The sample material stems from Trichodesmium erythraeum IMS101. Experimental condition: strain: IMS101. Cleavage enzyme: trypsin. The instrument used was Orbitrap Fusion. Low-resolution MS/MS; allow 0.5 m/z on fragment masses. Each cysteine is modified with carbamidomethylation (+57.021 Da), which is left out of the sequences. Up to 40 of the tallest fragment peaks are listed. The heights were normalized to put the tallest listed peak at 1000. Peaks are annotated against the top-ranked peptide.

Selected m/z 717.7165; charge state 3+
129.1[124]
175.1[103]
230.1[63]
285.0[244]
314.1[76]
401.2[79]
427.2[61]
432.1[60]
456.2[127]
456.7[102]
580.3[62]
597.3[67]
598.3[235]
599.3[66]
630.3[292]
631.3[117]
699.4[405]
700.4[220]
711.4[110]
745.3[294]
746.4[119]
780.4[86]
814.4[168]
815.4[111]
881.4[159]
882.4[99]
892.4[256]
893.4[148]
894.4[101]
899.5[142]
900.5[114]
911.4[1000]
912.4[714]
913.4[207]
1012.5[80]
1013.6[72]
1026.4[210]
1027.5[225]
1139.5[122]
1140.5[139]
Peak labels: 129.1 a2, 175.1 y1, 285.0 b3, 456.2 y7(2+), 598.3 y4 or b6, 699.4 y5, 700.4 y5 13C, 711.4 b7, 780.4 b8-18, 814.4 y6, 815.4 y6 13C, 899.5 b9, 911.4 y7, 912.4 y7 13C, 1012.5 b10, 1026.4 y8, 1139.5 y9
Proposed peptide: GVKPESISTILDPDTYFLR
Confidence: very strong
Also possible: none
Modifications: none
Chemical formula: C98H155N23O31
Calculated monoisotopic mass: 2150.1259 Da
Mass error: +0.8 ppm
Matched intensity: 59%
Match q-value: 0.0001
Source protein: Na-Ca exchanger/integrin-beta4 (Tery_0666, Q118G9)
Protein's organism: Trichodesmium erythraeum
Neutral mass: 2150.128 Da